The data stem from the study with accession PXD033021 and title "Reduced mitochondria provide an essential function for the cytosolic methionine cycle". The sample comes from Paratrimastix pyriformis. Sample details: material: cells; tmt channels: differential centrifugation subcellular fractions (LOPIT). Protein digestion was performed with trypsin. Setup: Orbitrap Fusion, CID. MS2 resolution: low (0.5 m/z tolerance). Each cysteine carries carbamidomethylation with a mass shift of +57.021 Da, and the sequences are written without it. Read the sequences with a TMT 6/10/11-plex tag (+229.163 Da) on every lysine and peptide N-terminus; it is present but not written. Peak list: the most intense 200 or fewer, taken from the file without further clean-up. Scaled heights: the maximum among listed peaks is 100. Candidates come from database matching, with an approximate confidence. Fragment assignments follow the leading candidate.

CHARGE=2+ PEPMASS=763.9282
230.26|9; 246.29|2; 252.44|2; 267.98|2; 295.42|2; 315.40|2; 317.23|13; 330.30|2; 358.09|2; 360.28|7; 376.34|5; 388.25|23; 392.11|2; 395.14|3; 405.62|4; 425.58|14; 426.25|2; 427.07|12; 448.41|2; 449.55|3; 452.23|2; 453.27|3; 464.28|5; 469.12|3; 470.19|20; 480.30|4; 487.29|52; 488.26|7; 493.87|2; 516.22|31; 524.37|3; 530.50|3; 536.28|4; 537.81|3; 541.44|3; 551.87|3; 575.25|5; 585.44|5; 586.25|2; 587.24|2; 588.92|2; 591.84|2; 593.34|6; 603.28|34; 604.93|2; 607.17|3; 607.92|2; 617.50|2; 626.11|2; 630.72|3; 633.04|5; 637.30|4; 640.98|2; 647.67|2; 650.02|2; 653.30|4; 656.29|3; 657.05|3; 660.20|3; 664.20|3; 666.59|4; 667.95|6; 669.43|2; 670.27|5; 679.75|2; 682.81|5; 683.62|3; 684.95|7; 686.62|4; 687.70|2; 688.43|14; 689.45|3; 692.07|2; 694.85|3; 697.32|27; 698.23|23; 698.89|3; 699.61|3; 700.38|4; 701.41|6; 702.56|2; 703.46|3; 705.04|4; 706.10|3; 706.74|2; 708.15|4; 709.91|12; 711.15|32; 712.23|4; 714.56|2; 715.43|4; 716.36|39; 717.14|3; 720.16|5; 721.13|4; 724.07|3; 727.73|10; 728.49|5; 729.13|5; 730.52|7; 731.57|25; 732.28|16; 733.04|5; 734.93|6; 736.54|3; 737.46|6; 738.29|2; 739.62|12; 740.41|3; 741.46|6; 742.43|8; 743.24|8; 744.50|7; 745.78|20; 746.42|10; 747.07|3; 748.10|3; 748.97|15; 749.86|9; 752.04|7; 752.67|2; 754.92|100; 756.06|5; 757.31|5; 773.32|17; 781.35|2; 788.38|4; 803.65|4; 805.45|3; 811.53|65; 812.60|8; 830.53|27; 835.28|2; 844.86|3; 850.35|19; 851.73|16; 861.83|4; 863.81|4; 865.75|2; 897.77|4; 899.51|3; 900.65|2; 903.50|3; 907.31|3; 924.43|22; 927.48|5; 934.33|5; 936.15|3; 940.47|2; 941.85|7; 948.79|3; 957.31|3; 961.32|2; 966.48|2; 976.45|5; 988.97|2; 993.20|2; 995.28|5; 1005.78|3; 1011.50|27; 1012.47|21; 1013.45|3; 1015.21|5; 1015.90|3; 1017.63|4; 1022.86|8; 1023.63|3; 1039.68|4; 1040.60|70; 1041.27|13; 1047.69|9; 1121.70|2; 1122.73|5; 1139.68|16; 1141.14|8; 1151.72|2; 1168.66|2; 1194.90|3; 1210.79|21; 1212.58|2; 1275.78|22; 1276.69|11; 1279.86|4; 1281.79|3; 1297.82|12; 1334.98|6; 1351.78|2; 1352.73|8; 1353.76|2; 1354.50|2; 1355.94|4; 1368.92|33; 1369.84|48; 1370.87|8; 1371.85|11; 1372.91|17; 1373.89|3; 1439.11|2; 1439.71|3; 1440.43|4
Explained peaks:
mz,ion
487.29,y(5)
697.32,y(7)
811.53,y(9)
924.43,y(10)
1011.50,y(11)
1139.68,y(12)
1210.79,y(13)
317.23,b(1)
388.25,b(2)
516.22,b(3)
603.28,b(4)
716.36,b(5)
773.32,b(6)
830.53,b(7)
927.48,b(8)
1040.60,b(9)
1281.79,b(12)
1352.73,b(13)
470.19,y(5)-NH3
360.28,a(2)
688.43,a(5)
754.92,prec-H2O++
812.60,y(9) 13C
1012.47,y(11) 13C
1353.76,b(13) 13C
Top candidate: SAQSIGGPLPGSAR, secure, 99%
Mods: only the fixed ones | Molecular formula: C62[13C]4H112N19[15N]O21 | Calculated mass: 1525.8415 Da | Mass error: +0.2 ppm | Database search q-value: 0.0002 | Source protein: TmcB/TmcC TPR repeats domain-containing protein (PAPYR_1365, A0ABQ8UZF1) | Protein positions: 1447-1460 | Species: Paratrimastix pyriformis